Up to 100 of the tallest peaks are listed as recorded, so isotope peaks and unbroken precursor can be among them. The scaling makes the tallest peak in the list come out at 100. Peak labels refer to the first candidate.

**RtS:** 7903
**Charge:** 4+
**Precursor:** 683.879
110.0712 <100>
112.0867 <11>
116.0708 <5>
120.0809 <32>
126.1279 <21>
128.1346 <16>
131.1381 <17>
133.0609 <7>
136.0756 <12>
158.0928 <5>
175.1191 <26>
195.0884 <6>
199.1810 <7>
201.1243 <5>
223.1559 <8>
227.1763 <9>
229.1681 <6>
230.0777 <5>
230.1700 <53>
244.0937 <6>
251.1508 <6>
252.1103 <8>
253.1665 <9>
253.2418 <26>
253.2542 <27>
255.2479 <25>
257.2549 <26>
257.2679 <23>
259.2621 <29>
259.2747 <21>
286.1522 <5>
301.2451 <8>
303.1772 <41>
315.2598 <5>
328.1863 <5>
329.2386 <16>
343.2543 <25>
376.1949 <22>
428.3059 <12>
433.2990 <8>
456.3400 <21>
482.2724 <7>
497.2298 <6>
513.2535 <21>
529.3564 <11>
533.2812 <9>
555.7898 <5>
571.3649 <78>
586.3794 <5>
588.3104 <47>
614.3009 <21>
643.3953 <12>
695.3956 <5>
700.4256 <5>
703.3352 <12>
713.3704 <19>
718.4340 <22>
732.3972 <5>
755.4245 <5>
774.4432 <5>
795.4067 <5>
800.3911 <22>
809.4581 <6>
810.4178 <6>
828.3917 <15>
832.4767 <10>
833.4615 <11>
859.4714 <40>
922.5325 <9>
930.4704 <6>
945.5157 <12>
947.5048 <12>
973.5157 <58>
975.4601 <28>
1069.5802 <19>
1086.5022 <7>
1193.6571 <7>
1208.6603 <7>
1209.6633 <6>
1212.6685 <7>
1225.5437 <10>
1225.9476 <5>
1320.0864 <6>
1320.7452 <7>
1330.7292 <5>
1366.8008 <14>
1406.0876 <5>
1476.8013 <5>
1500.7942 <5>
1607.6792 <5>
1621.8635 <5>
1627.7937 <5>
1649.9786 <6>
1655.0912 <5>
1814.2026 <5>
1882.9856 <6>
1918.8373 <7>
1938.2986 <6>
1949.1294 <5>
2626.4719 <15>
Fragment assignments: 110.07 [Imm-H]; 112.09 [Imm-R-17]; 126.13 [reporter ion]; 128.13 [reporter ion]; 131.14 [reporter ion]; 158.09 [y1-17]; 175.12 [y1]; 230.17 [cleaved tag]; 244.09 [int. DGA]; 286.15 [y3-17]; 301.25 [a1]; 303.18 [y3]; 328.19 [int. LVD]; 329.24 [b1]; 428.31 [b2]; 482.27 [int. DLRP]; 529.36 [b3]; 555.79 [b9(2+)]; 586.38 [b4]; 588.31 [y6]; 643.40 [b5]; 703.34 [y7]; 755.42 [y14(2+)]; 800.39 [y8]; 859.47 [b7]; 945.52 [a8]; 973.52 [b8]; 1069.58 [y10]
Sequence: (tmt)-VVTGGTDNHLILVDLRPN(deam)GIDGAR [0.99]
Modified residues: a TMT 6/10/11-plex tag on the N-terminus and deamidation on N18
Elemental formula: C115[13C]4H199N34[15N]O38
Theoretical neutral mass: 2731.4820 Da
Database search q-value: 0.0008
From protein: Glycine hydroxymethyltransferase (MGAL_10B065489, A0A8B6D9L9)
Protein's organism: Mytilus galloprovincialis
Observed mass: 2731.487 Da
Stretches of unproven order: T6-D7, I11-D14, L15-R16, G19-D21, G22-A23

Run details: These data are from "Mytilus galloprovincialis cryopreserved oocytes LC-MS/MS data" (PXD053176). The sample was prepared from Mytilus galloprovincialis. Recorded for this sample: material: oocytes; multiplexed conditions: seawater control, DMSO 1.5 M, ethylene glycol 1.5 M, each cryoprotectant with flash freezing or monitored slow freezing; fraction: 4. Digestion protease: trypsin. Data were collected on LTQ Orbitrap Elite.